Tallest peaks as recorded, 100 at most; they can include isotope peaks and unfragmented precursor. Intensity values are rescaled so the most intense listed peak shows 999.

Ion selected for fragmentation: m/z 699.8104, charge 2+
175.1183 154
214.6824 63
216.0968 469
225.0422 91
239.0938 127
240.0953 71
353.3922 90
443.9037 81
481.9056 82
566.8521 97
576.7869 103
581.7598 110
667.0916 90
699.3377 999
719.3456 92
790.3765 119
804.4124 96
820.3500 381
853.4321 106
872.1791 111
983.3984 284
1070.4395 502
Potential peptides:
- TNISYSQEADDR | strong, 90%
Modifications: none
Chemical formula: C56H87N17O25
Theoretical neutral mass: 1397.6059 Da
Matched intensity: 41%
Backbone bonds with an ion: 5 of 11
Organism: Homo sapiens
Neutral mass: 1397.606 Da
Cleavage: one end was not made by the enzyme
Identified fragments: [(175.1183, "y1"), (216.0968, "b2"), (820.3500, "y7"), (983.3984, "y8"), (1070.4395, "y9")]

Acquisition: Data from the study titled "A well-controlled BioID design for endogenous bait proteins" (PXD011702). In terms of species, the sample is from Homo sapiens. Sample conditions: strain: HCT116; material: cells; treatment: doxorubicin and biotin; dose: doxorubicin 1 µM; biotin 50 µM; time: 24 h; medium: McCoy's 5A with dialyzed FBS; extract: streptavidin enrichment of biotinylated proteins. Proteolytic enzyme: trypsin. The instrument was Q Exactive. Fragment m/z values are singly charged equivalents where a charge could be assigned, and as recorded otherwise.